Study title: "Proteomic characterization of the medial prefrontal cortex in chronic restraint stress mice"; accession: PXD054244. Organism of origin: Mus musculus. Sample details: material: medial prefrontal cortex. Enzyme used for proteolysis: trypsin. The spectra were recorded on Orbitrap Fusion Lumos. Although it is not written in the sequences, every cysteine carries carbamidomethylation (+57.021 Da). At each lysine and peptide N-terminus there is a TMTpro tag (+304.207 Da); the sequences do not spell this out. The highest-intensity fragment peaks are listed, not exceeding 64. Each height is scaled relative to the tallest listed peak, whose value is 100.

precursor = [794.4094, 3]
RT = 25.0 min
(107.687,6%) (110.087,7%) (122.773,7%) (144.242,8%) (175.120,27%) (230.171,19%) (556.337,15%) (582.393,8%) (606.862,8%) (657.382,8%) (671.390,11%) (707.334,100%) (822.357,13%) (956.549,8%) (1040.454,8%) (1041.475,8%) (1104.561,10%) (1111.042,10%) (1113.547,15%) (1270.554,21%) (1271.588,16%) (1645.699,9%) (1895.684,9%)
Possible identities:
1. KSTADTEFADGSTTGER (90%)
Mods: only the fixed ones | Monoisotopic mass: 2380.2003 Da | Precursor mass error: +2.5 ppm | Intensity explained: 58% | Bonds covered: 6 of 16 | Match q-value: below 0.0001 | Observed mass: 2380.206 Da
Marked peaks:
- y1 +R, 175.120
- y7, 707.334
- y8 +D, 822.357
- y10 +FA, 1040.454
- y12 +TE, 1270.554
- b5²⁺, 556.337
- b6²⁺ +T, 606.862
- b7²⁺ +E, 671.390